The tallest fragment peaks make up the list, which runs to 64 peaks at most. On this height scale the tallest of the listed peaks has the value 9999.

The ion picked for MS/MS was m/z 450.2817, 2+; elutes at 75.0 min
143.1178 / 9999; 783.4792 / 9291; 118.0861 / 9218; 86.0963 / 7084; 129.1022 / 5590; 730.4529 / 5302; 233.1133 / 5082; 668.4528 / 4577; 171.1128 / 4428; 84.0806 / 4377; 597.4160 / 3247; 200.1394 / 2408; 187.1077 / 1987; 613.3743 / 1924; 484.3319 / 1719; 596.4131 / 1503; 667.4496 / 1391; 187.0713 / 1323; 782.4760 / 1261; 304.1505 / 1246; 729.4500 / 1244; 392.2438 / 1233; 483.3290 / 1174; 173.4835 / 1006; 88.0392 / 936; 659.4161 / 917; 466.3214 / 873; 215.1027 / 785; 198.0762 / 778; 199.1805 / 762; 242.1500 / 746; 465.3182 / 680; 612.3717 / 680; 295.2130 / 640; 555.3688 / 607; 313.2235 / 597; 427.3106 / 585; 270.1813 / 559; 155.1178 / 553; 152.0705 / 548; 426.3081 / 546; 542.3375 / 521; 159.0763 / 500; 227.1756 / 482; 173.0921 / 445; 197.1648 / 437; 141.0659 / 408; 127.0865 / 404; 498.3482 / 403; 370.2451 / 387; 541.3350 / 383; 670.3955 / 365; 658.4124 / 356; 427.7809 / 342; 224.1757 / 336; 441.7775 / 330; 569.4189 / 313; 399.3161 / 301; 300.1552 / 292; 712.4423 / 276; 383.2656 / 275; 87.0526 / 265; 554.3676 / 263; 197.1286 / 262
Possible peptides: {"GLAKLIADV": 0.99}
Molecular formula: C41H74N10O12
Calculated mass: 898.5488 Da
Intensity explained: 55%
Bond coverage: 7 of 8
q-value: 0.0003
Source protein: Flap endonuclease 1 (FEN1, P39748)
Position in protein: 5-13
Precursor neutral mass: 898.549 Da
Peak identities:
118.0861,y1
233.1133,y2
304.1505,y3
658.4124,y6
729.4500,y7
171.1128,b2
242.1500,b3
370.2451,b4
483.3290,b5
596.4131,b6
667.4496,b7
782.4760,b8
215.1027,y2-H2O
465.3182,b5-H2O
143.1178,a2
159.0763,int(AD-CO)
187.0713,int(AD)
199.1805,int(LI-CO)
200.1394,int(AK)
227.1756,int(LI)
300.1552,int(IAD)
313.2235,int(LAK)
426.3081,int(LAKL)
84.0806,imm(K-NH3)
86.0963,imm(L/I)
88.0392,imm(D)

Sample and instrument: Sample origin: Homo sapiens. Sample conditions: run type: fraction series; strain: SK-N-MC expressing HLA-A*02:01; material: cells; health: Ewing sarcoma; treatment: interferon gamma; dose: 100 IU/mL; time: 24 h; extract: HLA class I peptides (bb7.2 immunoprecipitation); fraction: 9. The experiment did not involve protease digestion of the sample. Data were collected with HCD fragmentation on Orbitrap Fusion.